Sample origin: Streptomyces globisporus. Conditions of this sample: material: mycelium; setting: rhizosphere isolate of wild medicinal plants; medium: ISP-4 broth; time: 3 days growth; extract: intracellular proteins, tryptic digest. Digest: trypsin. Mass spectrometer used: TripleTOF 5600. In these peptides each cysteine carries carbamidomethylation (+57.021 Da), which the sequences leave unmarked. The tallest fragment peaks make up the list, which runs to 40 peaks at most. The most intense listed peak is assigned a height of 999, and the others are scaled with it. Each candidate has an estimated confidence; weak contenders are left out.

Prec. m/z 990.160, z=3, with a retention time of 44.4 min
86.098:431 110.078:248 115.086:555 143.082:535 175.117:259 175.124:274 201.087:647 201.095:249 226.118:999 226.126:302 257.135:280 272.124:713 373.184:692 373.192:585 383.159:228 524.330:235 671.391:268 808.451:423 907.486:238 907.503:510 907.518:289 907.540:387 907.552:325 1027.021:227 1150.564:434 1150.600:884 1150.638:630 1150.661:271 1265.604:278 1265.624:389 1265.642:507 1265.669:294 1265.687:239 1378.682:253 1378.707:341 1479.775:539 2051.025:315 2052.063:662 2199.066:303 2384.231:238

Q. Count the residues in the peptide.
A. 27 amino acid residues.

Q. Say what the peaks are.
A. 86.098 L/I immonium | 115.086 a2 | 143.082 b2 | 175.117 y1 | 201.087 internal AE | 226.118 internal PQ | 272.124 b3 | 373.184 internal FPQ | 524.330 y4 | 671.391 y5 | 808.451 y6 | 907.518 y7 | 1150.600 y10 | 1265.642 y11 | 1378.707 y12 | 1479.775 y13 | 2052.063 y18 | 2384.231 y21

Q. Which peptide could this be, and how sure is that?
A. AAEAELNAFPQFVTTIDGADVHFLHVR
Confidence: secure, 99%

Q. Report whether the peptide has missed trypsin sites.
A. Count: 0.